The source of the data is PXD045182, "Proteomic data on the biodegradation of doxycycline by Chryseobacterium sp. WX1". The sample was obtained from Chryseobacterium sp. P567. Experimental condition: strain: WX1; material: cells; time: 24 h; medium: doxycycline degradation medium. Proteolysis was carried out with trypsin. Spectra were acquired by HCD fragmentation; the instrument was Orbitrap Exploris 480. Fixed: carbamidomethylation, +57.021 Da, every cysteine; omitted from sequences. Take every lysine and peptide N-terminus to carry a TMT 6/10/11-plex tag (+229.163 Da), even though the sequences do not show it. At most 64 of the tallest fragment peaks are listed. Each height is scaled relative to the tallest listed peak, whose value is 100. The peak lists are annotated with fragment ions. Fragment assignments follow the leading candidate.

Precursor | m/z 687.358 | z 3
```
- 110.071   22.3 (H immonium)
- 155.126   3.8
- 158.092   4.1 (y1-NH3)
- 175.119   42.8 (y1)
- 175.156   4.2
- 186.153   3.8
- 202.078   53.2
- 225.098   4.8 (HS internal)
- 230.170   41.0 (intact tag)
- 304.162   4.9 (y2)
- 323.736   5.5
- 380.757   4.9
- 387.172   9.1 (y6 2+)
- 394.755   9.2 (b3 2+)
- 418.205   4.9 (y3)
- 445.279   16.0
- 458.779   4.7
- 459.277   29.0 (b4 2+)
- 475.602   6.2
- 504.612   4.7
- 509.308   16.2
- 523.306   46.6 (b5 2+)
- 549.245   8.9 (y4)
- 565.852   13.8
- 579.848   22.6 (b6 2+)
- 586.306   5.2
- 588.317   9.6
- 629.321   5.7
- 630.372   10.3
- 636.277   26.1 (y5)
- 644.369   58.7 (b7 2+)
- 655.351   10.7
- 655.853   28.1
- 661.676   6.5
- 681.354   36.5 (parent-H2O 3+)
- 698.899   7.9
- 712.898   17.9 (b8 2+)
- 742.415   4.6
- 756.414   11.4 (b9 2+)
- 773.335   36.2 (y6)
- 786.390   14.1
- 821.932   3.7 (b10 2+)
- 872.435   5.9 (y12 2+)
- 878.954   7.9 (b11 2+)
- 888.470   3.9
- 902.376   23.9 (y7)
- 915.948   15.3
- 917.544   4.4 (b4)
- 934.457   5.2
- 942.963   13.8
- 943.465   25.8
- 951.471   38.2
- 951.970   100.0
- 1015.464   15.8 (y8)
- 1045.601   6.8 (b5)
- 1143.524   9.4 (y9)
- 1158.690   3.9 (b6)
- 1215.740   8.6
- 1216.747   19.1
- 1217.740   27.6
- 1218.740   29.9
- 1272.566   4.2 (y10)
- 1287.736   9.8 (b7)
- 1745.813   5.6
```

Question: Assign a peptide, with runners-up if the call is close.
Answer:
#1 SKNEQLEHSMNER, probability 99%